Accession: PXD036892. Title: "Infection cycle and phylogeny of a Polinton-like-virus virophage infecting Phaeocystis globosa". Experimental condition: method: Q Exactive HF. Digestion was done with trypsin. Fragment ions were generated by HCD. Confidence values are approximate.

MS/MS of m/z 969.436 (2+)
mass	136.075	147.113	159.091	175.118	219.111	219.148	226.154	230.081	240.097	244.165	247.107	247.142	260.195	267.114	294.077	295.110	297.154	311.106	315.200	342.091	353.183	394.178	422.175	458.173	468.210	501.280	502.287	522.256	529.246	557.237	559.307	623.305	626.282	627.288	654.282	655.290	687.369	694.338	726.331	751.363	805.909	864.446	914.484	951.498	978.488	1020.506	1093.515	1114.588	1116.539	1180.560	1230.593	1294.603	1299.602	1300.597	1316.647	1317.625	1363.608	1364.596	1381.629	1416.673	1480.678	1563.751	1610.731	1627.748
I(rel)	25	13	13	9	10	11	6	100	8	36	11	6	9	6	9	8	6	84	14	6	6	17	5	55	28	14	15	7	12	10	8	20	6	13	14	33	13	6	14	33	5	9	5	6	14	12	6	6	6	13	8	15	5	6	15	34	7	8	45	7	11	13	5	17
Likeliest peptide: YM(+15.99)FVSNSDNLGATM(+15.99)DLK, high
Elemental formula: C82H128N20O30S2
Theoretical neutral mass: 1936.8547 Da
Matched intensity: 56%
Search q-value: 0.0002
Precursor neutral mass: 1936.857 Da
Order not shown by the fragments: Y1-M2, M14-D15
Assigned peaks: y1 147.11, y2 260.20, y4 522.26, y5 623.31, y6 694.34, y7 751.36, y8 864.45, y9 978.49, y10 1093.52, y11 1180.56, y12 1294.60, y13 1381.63, y14 1480.68, y15 1627.75, b2 311.11, b3 458.17, b4 557.24, y5-CH4SO 559.31, y7-CH4SO 687.37, y12-CH4SO 1230.59, y13-CH4SO 1317.63, y13-H2O 1363.61, y13-NH3 1364.60, y15-CH4SO 1563.75, y15-NH3 1610.73, b2-CH4SO 247.11, b3-CH4SO 394.18, a4 529.25, internal-FV-CO 219.15, internal-FV 247.14, internal-M(+15.99)F-CO 267.11, internal-M(+15.99)F 295.11, imm(Y) 136.08